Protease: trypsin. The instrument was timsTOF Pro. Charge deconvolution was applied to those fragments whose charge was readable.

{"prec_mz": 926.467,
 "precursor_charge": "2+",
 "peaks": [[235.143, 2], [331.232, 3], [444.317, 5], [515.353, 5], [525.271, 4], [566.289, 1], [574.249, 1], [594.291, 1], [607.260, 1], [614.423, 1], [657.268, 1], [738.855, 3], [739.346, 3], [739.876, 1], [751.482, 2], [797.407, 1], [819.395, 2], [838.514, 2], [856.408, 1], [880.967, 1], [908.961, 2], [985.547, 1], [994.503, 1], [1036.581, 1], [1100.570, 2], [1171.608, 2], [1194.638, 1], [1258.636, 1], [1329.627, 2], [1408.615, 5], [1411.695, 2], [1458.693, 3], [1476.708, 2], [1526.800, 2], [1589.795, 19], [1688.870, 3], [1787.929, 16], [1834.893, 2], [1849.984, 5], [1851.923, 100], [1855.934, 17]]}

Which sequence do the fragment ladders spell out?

Precursor at m/z 926.467 and 2+, hence neutral mass 1850.919 Da.

y ladder as read from the C-terminus, with water plus a proton (19.018) as the base:
y ion 331.232: +312.214 = perhaps R + R
y ion 444.317: +113.085 = L/I
y ion 515.353: +71.036 = A
y ion 614.423: +99.070 = V
y ion 751.482: +137.059 = H
y ion 838.514: +87.032 = S
y ion 985.547: +147.033 = M(+15.99)
y ion 1100.570: +115.023 = D
y ion 1171.608: +71.038 = A
y ion 1258.636: +87.028 = S
y ion 1476.708: +218.072 = a gap that could be A + M(+15.99), or M + S
y ion 1589.795: +113.087 = L/I
y ion 1688.870: +99.075 = V
What is left from the last y ion to MH+: 163.06 = Y

b ladder (N-terminus first), start = proton (1.007):
b ion 594.291: +593.284 = a stretch that the mass alone does not identify
b ion 1408.615: +814.324 = a stretch that the mass alone does not identify

That gives YVL[gap 218.072]SADM[Oxidation]SHVAL[gap 312.214]; these steps do not settle the rest. Mass does not tell L from I, so L stands for either.

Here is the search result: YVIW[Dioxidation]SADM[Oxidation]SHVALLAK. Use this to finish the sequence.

Gap 218.072 -> W[Dioxidation] (218.069)
Gap 312.214 -> LAK (312.216)
Peptide mass: 1850.924 Da (calculated).

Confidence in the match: very likely, 90%
Peak labels:
| m/z | ion |
|---|---|
| 235.143 | a2 |
| 331.232 | y3 |
| 444.317 | y4 |
| 515.353 | y5 |
| 594.291 | b4 |
| 614.423 | y6 |
| 738.855 | y13++ |
| 751.482 | y7 |
| 838.514 | y8 |
| 985.547 | y9 |
| 1036.581 | y10-CH4SO |
| 1100.570 | y10 |
| 1171.608 | y11 |
| 1194.638 | y12-CH4SO |
| 1258.636 | y12 |
| 1408.615 | b12 |
| 1458.693 | y13-H2O |
| 1476.708 | y13 |
| 1589.795 | y14 |
| 1688.870 | y15 |
| 1851.923 | parent |